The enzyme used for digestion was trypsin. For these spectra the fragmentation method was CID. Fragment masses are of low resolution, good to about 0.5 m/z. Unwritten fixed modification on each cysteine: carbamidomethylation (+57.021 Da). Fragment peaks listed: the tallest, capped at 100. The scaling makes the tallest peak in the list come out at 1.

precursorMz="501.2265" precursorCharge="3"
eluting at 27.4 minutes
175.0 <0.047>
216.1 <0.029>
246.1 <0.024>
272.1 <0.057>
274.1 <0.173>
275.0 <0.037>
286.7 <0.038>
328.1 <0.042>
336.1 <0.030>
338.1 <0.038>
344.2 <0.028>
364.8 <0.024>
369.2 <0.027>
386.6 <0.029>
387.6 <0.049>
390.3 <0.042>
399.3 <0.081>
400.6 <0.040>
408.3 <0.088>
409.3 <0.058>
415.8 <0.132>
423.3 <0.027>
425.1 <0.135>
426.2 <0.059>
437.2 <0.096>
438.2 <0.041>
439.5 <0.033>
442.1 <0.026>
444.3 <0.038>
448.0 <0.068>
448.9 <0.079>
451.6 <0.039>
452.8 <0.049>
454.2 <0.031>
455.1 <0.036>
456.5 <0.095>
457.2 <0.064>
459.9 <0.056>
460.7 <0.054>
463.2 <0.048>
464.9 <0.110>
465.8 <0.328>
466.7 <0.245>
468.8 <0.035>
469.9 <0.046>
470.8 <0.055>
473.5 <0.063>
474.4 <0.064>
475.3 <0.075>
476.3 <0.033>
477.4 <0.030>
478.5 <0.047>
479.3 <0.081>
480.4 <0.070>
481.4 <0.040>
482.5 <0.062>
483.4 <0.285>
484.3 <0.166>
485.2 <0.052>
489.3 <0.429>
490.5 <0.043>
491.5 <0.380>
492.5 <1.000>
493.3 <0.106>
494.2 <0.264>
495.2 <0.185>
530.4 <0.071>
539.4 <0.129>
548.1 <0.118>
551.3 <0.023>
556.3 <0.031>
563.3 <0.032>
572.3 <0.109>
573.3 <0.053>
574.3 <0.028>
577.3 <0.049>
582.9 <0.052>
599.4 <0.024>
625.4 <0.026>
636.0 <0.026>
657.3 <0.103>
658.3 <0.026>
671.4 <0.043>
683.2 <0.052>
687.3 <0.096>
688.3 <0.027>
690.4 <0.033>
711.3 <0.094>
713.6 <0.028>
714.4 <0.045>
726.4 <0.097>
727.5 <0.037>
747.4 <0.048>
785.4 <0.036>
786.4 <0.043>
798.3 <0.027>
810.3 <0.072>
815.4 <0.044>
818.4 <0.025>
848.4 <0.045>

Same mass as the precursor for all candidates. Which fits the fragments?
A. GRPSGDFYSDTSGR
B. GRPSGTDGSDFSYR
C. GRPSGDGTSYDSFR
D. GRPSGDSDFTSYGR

GRPSGTDGSDFSYR, listed as B. Matched b and y ions per candidate: 6 for A, 20 for B, 12 for C and 10 for D.

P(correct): 0.99
Assigned peaks: 175.0: y1 | 338.1: y2 | 399.3: b9-H2O 2+ | 408.3: b9 2+ or y3-NH3 | 425.1: y3 | 437.2: b5-H2O | 465.8: b10 2+ | 539.4: b11 2+ | 556.3: b6 | 572.3: y4 | 573.3: y4 iso1 | 671.4: b7 | 687.3: y5 | 688.3: y5 iso1 | 815.4: b9